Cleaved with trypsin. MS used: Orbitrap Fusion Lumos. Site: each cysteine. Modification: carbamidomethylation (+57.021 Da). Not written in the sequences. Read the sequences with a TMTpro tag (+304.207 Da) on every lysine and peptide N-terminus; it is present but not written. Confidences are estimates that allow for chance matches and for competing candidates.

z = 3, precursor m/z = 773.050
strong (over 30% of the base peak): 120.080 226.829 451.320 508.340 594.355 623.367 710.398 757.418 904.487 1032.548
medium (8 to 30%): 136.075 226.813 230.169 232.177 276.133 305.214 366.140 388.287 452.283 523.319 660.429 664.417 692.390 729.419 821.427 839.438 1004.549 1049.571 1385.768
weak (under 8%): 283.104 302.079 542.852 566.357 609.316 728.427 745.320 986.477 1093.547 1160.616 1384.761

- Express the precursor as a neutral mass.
  2316.128 Da. Working: subtract the proton mass 1.00728 from the m/z, then multiply by 3.

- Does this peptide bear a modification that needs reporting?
  Yes, the following: oxidation on M10 and deamidation on N13.

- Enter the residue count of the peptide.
  15 residues.

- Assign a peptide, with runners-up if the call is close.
  FAAYFQQGNM(ox)ESN(deam)GK
Conf.: very high

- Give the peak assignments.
  120.080 = immonium F, 136.075 = immonium Y, 276.133 = int. FQ, 305.214 = tag ion, 451.320 = y1, 452.283 = b1, 508.340 = y2, 523.319 = b2, 566.357 = a3, 594.355 = b3, 623.367 = y3, 692.390 = y4-H2O, 710.398 = y4, 729.419 = a4, 757.418 = b4, 821.427 = y5-H2O, 839.438 = y5, 904.487 = b5, 986.477 = y6, 1004.549 = a6, 1032.548 = b6, 1093.547 = y8-CH4SO